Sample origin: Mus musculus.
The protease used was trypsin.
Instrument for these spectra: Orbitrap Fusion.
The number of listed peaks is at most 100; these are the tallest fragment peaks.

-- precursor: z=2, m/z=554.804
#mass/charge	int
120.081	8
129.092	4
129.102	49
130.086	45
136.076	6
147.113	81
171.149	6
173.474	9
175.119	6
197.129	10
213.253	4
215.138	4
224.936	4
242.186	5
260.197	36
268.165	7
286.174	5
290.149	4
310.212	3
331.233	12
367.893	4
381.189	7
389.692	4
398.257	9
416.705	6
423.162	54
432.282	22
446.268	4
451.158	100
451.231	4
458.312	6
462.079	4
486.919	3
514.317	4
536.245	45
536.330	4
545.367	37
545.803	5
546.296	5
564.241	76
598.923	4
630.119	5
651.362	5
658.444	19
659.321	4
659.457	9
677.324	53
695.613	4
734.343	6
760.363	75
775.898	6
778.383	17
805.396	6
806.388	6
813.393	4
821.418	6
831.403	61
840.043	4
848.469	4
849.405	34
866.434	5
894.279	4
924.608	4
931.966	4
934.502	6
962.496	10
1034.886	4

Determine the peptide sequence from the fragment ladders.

The precursor has m/z 554.804 and charge 2+, which gives a neutral mass of 1107.593 Da.

With water plus a proton (19.018) as the starting point, the y ladder from the C-terminus reads:
y1 147.113: +128.095 = K
y2 260.197: +113.084 = L/I
y3 331.233: +71.036 = A
y4 432.282: +101.049 = T
y5 545.367: +113.085 = L/I
y6 658.444: +113.077 = L/I
Beyond the last y ion, up to the whole peptide (MH+): 450.16 = an open gap

Stepping through the b ions from the N-terminus, beginning from a proton (1.007):
b(n) 451.158: +450.151 = an open gap
b(n) 564.241: +113.083 = L/I
b(n) 677.324: +113.083 = L/I
b(n) 778.383: +101.059 = T
b(n) 849.405: +71.022 = A
b(n) 962.496: +113.091 = L/I
Final b -> MH+ less water: 128.09 = K

Reading, N- to C-terminus: <gap 450.151>LLTALK (unresolved stretches are given as masses). Any L could be I.

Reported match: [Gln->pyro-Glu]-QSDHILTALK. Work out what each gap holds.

[Gln->pyro-Glu]-QSDH accounts for the 450.151 gap (calc. 450.150).
Total: 1107.592 Da calculated, 1107.593 Da from the precursor.

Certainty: 0.99
Annotated peaks: 147.113 = y1 | 260.197 = y2 | 331.233 = y3 | 432.282 = y4 | 545.367 = y5 | 658.444 = y6 | 398.257 = y7²⁺ | 451.158 = b4 | 564.241 = b5 | 677.324 = b6 | 778.383 = b7 | 389.692 = b7²⁺ | 849.405 = b8 | 962.496 = b9 | 129.102 = y1-H2O | 130.086 = y1-NH3 | 242.186 = y2-H2O | 659.321 = b6-H2O | 760.363 = b7-H2O | 831.403 = b8-H2O | 423.162 = a4 | 536.245 = a5 | 821.418 = a8 | 934.502 = a9 | 545.803 = precursor-H2O²⁺ | 546.296 = precursor-NH3²⁺ | 197.129 = internal-LT-H2O | 215.138 = internal-LT | 268.165 = internal-LTA-H2O | 286.174 = internal-LTA